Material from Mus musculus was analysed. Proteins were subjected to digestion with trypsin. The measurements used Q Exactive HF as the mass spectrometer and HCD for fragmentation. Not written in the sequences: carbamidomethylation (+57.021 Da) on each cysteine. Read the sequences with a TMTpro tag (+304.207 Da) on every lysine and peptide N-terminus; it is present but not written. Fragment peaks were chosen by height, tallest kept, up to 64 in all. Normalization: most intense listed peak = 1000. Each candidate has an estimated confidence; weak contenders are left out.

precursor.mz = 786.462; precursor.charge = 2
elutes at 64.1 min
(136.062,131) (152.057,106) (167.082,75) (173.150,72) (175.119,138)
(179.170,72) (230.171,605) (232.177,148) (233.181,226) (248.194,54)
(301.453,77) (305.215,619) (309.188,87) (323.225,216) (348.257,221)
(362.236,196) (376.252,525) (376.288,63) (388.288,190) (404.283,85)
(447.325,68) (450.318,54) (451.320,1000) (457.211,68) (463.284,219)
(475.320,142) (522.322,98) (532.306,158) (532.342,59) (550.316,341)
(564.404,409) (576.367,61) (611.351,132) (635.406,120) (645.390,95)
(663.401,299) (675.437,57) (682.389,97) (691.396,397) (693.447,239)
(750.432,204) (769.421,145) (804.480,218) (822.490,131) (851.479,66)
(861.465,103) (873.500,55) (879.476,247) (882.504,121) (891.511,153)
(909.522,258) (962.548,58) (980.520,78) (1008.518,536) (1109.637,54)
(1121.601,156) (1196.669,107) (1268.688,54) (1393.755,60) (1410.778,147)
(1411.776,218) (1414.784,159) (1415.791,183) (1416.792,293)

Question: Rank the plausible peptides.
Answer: ASSLSEELK
Probability correct: 0.99
Other candidates: none close

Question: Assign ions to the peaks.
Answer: 305.22 (intact tag) | 348.26 (a1) | 376.25 (b1) | 451.32 (y1) | 463.28 (b2) | 522.32 (a3) | 532.31 (b3-H2O) | 550.32 (b3) | 564.40 (y2) | 635.41 (a4) | 645.39 (b4-H2O) | 663.40 (b4) | 675.44 (y3-H2O) | 693.45 (y3) | 750.43 (b5) | 804.48 (y4-H2O) | 822.49 (y4) | 851.48 (a6) | 861.47 (b6-H2O) | 879.48 (b6) | 891.51 (y5-H2O) | 909.52 (y5) | 980.52 (a7) | 1008.52 (b7) | 1109.64 (y7) | 1121.60 (b8) | 1196.67 (y8)
Looks chimeric with: GLTDLSACK, 2+, precursor 786.95. Ions: 475.32 (b2) | 576.37 (b3) | 611.35 (y2) | 682.39 (y3) | 691.40 (b4) | 769.42 (y4) | 882.50 (y5) | 962.55 (b7)